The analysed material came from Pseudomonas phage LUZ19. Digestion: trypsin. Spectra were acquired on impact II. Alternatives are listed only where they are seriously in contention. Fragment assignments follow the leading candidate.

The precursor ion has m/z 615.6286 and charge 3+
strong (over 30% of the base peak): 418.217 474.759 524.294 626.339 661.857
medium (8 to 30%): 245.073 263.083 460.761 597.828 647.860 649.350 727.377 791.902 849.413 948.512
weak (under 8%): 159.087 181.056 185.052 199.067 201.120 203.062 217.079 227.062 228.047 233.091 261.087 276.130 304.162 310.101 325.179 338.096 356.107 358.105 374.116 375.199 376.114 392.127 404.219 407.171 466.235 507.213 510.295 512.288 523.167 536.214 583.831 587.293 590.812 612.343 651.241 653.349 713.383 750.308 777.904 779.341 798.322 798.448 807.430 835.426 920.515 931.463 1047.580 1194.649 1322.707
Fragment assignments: y2 +DE at 263.08, y3 +E at 392.13, y4 +M at 523.17, b5 at 512.29, b6 +H at 649.35, b6^2 at 325.18, b7 +W at 835.43, b7^2 at 418.22, b8 +I at 948.51, b8^2 at 474.76, b9 +V at 1047.58, b9^2 at 524.29, b10 +F at 1194.65, b10^2 at 597.83, b11^2 +G at 626.34, b12 +A at 1322.71, b12^2 at 661.86, b13^2 +M at 727.38, b14^2 +E at 791.90, b15^2 +D at 849.41, y2-H2O at 245.07, y3-H2O at 374.12, y14-H2O^2 at 779.34, b12-NH3^2 at 653.35, a7 at 807.43, a8 at 920.52, ME internal at 261.09, VFG internal at 304.16, MED-H2O internal at 358.11, VFGA internal at 375.20, MED internal at 376.11, FGAM internal at 407.17
Potential peptides:
- RLGANHWIVFGAMEDE, very high
Molecular formula: C82H121N23O24S
Monoisotopic mass: 1843.8676 Da
Mass error: -1.9 ppm
Matched intensity: 83%
Bonds covered: 11 of 15
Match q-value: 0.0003
Precursor neutral mass: 1843.864 Da
Residues whose order the peaks leave open: R1-N5